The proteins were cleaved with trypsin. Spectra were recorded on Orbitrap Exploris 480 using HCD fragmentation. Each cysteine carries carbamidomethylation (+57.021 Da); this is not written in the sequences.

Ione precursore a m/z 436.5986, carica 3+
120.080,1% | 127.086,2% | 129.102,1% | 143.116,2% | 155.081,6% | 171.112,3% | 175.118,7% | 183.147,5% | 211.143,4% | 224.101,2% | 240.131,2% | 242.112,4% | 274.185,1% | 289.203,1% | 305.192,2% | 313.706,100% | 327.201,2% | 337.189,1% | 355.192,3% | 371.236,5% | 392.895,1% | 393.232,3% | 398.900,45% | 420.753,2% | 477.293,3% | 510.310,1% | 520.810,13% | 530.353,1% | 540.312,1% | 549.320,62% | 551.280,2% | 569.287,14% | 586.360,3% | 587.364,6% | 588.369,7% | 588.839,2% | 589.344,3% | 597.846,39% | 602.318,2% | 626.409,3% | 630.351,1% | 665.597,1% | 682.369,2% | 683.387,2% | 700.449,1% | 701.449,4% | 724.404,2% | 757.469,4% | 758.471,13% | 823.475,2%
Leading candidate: LPGSLVDVRPVR, probability 0.99
Modified residues: none
Error: +1.4 ppm
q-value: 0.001
Precursor neutral mass: 1306.774 Da
Peak identities:
175.118: y1
274.185: y2
371.236: y3
626.409: y5
313.706: y5(2+)
420.753: y7(2+)
477.293: y8(2+)
520.810: y9(2+)
549.320: y10(2+)
597.846: y11(2+)
398.900: y11(3+)
211.143: b2
355.192: b4
682.369: b7
510.310: y4-NH3
305.192: y5-NH3(2+)
724.404: y6-NH3
823.475: y7-NH3
540.312: y10-H2O(2+)
588.839: y11-H2O(2+)
183.147: a2
327.201: a4
127.086: internal PG-CO
155.081: internal PG
224.101: internal PGS-H2O
242.112: internal PGS
569.287: internal PGSLVD